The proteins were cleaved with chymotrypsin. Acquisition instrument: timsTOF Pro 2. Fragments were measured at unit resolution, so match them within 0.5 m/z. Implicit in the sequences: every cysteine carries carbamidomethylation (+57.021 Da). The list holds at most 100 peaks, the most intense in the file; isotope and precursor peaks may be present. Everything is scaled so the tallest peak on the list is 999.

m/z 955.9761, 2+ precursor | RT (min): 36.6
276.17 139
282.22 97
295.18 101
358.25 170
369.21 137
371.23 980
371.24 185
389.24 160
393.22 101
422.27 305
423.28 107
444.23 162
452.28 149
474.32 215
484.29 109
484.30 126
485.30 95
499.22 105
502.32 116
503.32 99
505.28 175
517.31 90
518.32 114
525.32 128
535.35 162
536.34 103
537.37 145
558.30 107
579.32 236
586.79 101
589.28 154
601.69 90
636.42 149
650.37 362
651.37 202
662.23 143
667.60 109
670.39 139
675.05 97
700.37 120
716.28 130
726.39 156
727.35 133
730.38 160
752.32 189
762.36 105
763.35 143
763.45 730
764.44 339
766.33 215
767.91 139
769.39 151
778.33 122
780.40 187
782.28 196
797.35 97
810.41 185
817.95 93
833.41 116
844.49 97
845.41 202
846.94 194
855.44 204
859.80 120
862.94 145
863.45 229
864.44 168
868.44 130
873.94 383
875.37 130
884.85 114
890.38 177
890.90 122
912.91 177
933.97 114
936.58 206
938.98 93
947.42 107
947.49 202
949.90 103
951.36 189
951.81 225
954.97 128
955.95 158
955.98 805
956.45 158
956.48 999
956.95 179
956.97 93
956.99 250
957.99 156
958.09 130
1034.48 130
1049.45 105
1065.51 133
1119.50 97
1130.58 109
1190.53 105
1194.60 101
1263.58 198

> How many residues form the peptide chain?
The peptide is 17 residues long.

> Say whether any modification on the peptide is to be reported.
No reportable modification.

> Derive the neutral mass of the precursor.
The neutral mass is 1909.938 Da, from (m/z − 1.00728) × 2.

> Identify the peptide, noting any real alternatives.
SVTTLSEDDTVLDLKQF
Chance of being right: 99%

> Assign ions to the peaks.
y3 422.27, y4 535.35, y5 650.37, y6 763.45, b4 389.24, b5 502.32, b6 589.28, b8 833.41, b10 1049.45, b16^2 873.94, y2-H2O 276.17, y4-H2O 517.31, b4-H2O 371.23, b5-H2O 484.30, b7-H2O 700.37, b11-H2O 1130.58, a5 474.32, y3 M+1 423.28, y5 M+1 651.37, y6 M+1 764.44

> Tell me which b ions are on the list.
b4, b5, b6, b8, b10 and b16.